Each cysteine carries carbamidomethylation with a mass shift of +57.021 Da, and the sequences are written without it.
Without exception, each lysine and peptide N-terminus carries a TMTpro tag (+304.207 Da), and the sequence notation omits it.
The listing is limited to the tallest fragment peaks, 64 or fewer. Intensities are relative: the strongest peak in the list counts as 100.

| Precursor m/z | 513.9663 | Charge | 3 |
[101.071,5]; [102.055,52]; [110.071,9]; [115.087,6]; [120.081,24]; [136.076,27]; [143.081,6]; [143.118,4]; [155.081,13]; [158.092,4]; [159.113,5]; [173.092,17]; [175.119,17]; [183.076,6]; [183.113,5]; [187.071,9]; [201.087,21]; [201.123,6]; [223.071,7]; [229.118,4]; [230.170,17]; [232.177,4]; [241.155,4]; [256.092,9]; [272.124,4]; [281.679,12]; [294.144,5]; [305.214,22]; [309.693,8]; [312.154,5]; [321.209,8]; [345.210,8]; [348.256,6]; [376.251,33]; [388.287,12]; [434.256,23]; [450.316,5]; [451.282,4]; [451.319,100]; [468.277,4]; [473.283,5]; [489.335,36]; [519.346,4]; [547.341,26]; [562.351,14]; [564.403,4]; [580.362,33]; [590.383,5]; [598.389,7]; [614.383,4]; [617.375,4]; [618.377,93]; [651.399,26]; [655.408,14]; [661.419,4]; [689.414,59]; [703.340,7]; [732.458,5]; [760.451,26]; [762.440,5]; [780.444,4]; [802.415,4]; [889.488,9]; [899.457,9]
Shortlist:
#1 AIEAAEAEK (confidence 0.99)
Modifications: only the fixed ones
Formula: C55[13C]14H116N12[15N]4O22
Precursor error: -2.0 ppm
Intensity explained: 63%
Bonds covered: 8 of 8
Labelled peaks:
immonium E: 102.055
internal AA-CO: 115.087
internal AA: 143.081
internal EA-CO: 173.092
internal EA-H2O: 183.076
internal EA: 201.087
internal EAA: 272.124
y2-H2O 2+: 281.679
cleaved tag: 305.214
a1: 348.256
b1: 376.251
y1: 451.319
b2: 489.335
y2-H2O: 562.351
y2: 580.362
a3: 590.383
b3: 618.377
y3: 651.399
a4: 661.419
b4: 689.414
a5: 732.458
b5: 760.451
y4: 780.444
b6: 889.488

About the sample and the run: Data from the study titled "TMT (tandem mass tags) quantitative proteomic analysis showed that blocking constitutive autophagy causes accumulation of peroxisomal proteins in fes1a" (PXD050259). The biological material was derived from Arabidopsis thaliana. Nine-day-old seedlings were lysed in SDT buffer, digested with trypsin by FASP, and 100 µg peptides per sample were TMT-labelled. The pooled peptides were fractionated and analysed by LC-MS/MS on a Q Exactive HF. Proteins were cut into peptides with trypsin. Recorded with HCD fragmentation (instrument: Q Exactive HF).